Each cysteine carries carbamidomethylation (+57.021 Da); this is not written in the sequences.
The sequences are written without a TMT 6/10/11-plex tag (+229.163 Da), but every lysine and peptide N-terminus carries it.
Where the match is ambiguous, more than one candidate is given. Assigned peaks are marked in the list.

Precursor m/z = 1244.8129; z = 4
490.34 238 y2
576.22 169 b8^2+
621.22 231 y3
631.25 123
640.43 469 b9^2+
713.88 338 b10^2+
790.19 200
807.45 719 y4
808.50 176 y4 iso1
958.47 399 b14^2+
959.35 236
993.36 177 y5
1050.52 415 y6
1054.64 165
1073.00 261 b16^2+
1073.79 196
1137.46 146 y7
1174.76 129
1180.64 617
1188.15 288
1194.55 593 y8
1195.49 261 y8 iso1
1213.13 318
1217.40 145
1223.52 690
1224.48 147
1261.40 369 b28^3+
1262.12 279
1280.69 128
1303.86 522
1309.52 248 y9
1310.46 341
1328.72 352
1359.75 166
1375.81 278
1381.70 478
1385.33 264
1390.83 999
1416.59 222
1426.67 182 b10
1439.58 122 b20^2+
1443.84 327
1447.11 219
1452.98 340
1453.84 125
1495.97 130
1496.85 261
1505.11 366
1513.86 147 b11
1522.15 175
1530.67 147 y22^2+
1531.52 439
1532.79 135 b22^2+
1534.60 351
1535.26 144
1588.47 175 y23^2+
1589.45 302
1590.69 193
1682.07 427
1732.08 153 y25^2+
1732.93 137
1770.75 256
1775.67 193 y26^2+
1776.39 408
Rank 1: FFTSHNGMQFSTWDNDNDKFEGNCAEQDGSGWWMNK with an M+1 precursor, probability 0.85
Mods: only the fixed ones | Chemical formula: C210[13C]12H311N54[15N]3O68S3 | Theoretical neutral mass: 4974.2106 Da | Share of listed intensity explained: 35% | Protein match: Fibrinogen gamma chain (Fgg, Q8VCM7) | Protein positions: 328-363 | Protein's organism: Mus musculus

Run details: organism=Mus musculus. Protease used: trypsin. MS instrument: Orbitrap Fusion Lumos | fragmentation: CID. Fragment masses are of low resolution, good to about 0.5 m/z.